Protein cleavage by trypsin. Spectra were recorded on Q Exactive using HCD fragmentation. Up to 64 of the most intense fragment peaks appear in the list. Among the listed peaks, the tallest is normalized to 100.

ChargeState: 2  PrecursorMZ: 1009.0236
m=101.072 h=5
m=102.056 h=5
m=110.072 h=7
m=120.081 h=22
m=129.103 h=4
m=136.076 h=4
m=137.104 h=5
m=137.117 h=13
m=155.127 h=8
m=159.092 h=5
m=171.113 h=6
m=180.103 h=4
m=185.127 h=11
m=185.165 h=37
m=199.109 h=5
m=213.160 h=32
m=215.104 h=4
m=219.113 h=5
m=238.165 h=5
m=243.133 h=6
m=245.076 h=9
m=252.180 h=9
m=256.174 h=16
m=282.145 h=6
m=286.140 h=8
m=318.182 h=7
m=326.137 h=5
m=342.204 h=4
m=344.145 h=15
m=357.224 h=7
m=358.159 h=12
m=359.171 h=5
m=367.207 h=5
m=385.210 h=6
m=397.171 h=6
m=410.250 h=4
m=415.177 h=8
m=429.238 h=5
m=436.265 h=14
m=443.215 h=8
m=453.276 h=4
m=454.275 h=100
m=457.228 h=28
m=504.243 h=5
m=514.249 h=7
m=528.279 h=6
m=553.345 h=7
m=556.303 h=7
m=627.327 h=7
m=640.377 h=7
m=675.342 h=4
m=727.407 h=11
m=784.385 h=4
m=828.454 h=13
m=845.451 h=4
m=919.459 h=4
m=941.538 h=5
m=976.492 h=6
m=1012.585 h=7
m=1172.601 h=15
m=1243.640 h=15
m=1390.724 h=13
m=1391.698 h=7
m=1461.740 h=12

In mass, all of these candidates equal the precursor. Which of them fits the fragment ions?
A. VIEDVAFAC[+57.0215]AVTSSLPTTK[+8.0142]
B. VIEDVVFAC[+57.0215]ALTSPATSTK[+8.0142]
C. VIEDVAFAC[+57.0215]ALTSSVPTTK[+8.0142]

(C)

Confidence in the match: secure, 99%
Identified fragments: 102.056 -> Imm-E | 120.081 -> Imm-F | 137.117 -> y1-H2O | 155.127 -> y1 | 171.113 -> int(VA) | 185.127 -> int(AL) | 185.165 -> a2 | 199.109 -> int(PT) | 213.160 -> b2 | 215.104 -> int(DV) | 219.113 -> int(AF) | 238.165 -> y2-H2O | 243.133 -> int(IE) | 245.076 -> int(ED) | 256.174 -> y2 | 286.140 -> int(DVA) | 318.182 -> int(VAF) | 326.137 -> int(EDV-H2O) | 342.204 -> b3 | 344.145 -> int(EDV) | 357.224 -> y3 | 358.159 -> int(IED) | 385.210 -> int(SVPT) | 436.265 -> y4-H2O | 454.275 -> y4 | 457.228 -> b4 | 553.345 -> y5 | 556.303 -> b5 | 627.327 -> b6 | 640.377 -> y6 | 727.407 -> y7 | 828.454 -> y8 | 845.451 -> b8 | 941.538 -> y9 | 1012.585 -> y10 | 1172.601 -> y11 | 1243.640 -> y12 | 1390.724 -> y13 | 1461.740 -> y14